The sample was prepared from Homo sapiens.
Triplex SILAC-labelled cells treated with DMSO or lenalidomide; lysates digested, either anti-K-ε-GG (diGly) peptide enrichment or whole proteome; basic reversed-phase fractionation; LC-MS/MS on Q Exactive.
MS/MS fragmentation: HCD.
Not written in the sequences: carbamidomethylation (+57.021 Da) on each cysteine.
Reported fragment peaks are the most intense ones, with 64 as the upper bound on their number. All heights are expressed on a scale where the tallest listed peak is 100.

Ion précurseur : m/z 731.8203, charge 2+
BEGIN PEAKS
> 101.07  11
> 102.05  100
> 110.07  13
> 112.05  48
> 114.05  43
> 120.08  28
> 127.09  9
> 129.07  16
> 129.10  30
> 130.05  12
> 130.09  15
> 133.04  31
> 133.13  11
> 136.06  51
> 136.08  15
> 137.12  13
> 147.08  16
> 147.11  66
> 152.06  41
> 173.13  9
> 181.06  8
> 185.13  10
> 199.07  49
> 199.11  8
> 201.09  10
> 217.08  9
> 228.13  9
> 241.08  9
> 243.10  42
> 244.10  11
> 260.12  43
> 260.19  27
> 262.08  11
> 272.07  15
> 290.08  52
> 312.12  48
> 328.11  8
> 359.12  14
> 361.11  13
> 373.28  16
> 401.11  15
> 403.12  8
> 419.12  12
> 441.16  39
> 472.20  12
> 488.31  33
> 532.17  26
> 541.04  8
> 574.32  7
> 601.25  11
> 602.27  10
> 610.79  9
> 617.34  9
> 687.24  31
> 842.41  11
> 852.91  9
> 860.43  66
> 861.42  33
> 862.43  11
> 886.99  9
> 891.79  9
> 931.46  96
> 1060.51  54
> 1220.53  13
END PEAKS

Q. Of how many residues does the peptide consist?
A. It has 12 residues.

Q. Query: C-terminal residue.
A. It is lysine (K).

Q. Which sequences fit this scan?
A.
1) [+42.0106]-AECEAENEDLLK (prob. 99%)

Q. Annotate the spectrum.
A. 102.05: immonium E; 114.05: b(1); 129.10: y(1)-H2O; 130.09: y(1)-NH3; 133.04: immonium C(cam); 147.11: y(1); 243.10: b(2); 260.19: y(2); 359.12: internal-NED; 361.11: internal-CEA; 373.28: y(3); 401.11: internal-ECE-H2O; 403.12: b(3); 419.12: internal-ECE; 472.20: internal-NEDL; 488.31: y(4); 532.17: b(4); 617.34: y(5); 842.41: y(7)-H2O; 860.43: y(7); 931.46: y(8); 1060.51: y(9); 1220.53: y(10)

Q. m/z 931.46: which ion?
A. m/z 931.46 corresponds to y(8), i.e. the last 8 residues (AENEDLLK), charge 1+.